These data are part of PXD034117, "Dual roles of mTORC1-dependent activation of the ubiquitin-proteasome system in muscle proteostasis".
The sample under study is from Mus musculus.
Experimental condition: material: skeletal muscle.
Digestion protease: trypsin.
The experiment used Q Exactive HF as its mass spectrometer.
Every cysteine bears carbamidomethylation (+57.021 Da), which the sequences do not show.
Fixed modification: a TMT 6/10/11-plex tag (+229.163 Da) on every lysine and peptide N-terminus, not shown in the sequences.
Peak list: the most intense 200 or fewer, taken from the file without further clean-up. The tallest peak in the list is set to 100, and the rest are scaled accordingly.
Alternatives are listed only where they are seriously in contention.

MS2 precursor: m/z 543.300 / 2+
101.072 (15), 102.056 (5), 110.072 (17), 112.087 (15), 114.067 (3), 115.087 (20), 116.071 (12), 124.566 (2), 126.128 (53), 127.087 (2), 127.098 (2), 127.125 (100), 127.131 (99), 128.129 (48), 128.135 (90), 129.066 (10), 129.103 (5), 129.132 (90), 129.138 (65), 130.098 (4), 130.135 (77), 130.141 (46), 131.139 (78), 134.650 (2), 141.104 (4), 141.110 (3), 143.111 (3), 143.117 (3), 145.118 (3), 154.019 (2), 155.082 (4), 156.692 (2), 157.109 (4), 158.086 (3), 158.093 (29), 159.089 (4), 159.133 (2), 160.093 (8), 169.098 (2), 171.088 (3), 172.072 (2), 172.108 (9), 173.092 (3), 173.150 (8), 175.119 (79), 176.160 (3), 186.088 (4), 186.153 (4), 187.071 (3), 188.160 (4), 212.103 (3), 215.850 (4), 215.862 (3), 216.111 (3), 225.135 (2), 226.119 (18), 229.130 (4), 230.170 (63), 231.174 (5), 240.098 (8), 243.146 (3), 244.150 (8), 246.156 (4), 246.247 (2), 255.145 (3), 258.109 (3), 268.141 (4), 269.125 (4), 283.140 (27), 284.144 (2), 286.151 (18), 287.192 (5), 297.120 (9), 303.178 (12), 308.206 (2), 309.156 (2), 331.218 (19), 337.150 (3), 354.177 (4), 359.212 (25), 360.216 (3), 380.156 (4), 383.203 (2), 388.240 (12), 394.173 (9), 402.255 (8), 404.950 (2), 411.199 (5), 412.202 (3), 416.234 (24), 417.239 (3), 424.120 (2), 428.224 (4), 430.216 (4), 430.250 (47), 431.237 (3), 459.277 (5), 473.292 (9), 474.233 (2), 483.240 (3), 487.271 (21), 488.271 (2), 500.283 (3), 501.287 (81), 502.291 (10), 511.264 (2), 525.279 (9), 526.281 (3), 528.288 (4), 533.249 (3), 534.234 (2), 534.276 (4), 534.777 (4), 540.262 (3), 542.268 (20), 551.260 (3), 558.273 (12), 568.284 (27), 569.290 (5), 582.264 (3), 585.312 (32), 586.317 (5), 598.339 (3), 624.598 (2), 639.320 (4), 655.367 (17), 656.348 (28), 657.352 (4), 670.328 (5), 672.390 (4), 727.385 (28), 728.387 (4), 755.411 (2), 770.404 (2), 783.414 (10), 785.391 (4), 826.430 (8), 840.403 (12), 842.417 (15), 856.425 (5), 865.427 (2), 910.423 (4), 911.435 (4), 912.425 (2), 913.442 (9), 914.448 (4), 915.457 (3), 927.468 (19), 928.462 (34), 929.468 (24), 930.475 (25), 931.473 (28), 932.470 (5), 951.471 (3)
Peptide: EAAPGQQR
Confidence: high, 99%
PTMs: only the fixed ones | Molecular formula: C42[13C]4H77N14[15N]O15 | Calculated monoisotopic mass: 1084.5828 Da | Matched intensity: 69% | Bonds covered: 7 of 7 | Species: Mus musculus | Precursor neutral mass: 1084.585 Da
Interpreted peaks:
101.072 immonium Q
102.056 immonium E
112.087 immonium R-NH3
126.128 reporter
127.087 internal PG-CO
127.125 reporter
127.131 reporter
128.129 reporter
128.135 reporter
129.132 reporter
129.138 reporter
130.135 reporter
130.141 reporter
131.139 reporter
141.104 internal AP-CO
155.082 internal PG
157.109 y1-H2O
158.093 y1-NH3
169.098 internal AP
175.119 y1
186.088 internal GQ
226.119 internal APG
230.170 intact tag
231.174 intact tag+i
283.140 internal PGQ
284.144 internal PGQ+i
286.151 y2-NH3
303.178 y2
331.218 a1
354.177 internal APGQ
359.212 b1
360.216 b1+i
402.255 a2
411.199 internal PGQQ
430.250 b2
431.237 y3
473.292 a3
501.287 b3
502.291 b3+i
568.284 y5-NH3
569.290 y5-NH3+i
585.312 y5
586.317 y5+i
598.339 b4
639.320 y6-NH3
655.367 b5
656.348 y6
657.352 y6+i
727.385 y7
728.387 y7+i
783.414 b6